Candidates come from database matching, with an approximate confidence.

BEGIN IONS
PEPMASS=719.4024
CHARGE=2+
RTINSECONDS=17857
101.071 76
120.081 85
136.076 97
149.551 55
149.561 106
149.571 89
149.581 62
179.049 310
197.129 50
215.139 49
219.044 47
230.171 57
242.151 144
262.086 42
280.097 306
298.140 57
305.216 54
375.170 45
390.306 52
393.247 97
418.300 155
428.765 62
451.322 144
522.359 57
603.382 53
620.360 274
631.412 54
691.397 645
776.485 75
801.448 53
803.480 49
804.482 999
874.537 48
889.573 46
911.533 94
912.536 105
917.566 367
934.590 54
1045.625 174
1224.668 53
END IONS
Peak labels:
* 179.049 = y1
* 280.097 = y2
* 418.300 = b1
* 620.360 = b3
* 691.397 = b4
* 804.482 = b5
* 917.566 = b6
* 1045.625 = b7
* 262.086 = y2-18
* 375.170 = y3-18
* 390.306 = a1
* 776.485 = a5
* 889.573 = a6
* 197.129 = LT-18 internal
* 215.139 = LT internal
* 242.151 = LQ internal
* 101.071 = immonium Q
* 305.216 = whole tag
Call: [TMTpro]-ISDALLQLTC[Carbamidomethyl]
Certainty: firm
Molecular formula: C56[13C]7H109N13[15N]2O20S
Calculated monoisotopic mass: 1436.7870 Da
Mass error: +2.3 ppm
Intensity explained: 71%
Cleavages seen: 8 of 9
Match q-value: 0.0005

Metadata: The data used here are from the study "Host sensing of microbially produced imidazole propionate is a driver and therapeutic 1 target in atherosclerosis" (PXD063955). The sample derives from Mus musculus. Proteins were digested with trypsin. Setup: Orbitrap Fusion, HCD.